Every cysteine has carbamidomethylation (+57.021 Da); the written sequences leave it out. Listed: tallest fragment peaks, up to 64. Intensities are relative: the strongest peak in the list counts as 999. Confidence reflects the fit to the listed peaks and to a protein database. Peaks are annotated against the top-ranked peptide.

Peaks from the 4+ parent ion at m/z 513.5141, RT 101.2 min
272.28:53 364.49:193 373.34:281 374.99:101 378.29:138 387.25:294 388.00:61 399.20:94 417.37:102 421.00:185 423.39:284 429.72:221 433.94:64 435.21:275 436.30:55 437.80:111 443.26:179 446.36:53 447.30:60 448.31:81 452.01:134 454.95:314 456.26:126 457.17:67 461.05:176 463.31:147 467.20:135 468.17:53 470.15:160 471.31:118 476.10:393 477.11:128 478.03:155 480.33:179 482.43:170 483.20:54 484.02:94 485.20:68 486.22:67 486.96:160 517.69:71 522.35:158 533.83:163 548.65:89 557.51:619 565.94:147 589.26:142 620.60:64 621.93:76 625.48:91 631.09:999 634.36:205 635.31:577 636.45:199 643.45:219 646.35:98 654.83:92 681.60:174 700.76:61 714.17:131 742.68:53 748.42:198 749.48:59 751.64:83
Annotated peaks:
ion	m/z
b2	272.28
b3	435.21
b3+i	436.30
y11³⁺	454.95
y4	522.35
y9²⁺	557.51
b5	589.26
y10²⁺	631.09
y5	635.31
y5+i	636.45
y11²⁺	681.60
y6	748.42
y6+i	749.48
Rank 1: DRYPGTTFIDHLIRFEA
ID confidence: very high
Modified residues: none | Calculated monoisotopic mass: 2050.0272 Da | Share of listed intensity explained: 36% | Cleavages seen: 9 of 16 | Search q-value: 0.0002 | From protein: Probable ATP-citrate synthase subunit 1 (SPBC1703.07, Q9P7W3)

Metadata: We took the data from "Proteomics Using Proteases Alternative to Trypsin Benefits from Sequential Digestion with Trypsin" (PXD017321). Sample origin: Schizosaccharomyces pombe OY26. Sample details: strain: oy26; material: whole cell lysate; extract: in-gel digest with AspN. Proteins were cut into peptides with Asp-N. Which instrument and fragmentation? LTQ Orbitrap Elite and CID. Fragments were measured at unit resolution, so match them within 0.5 m/z.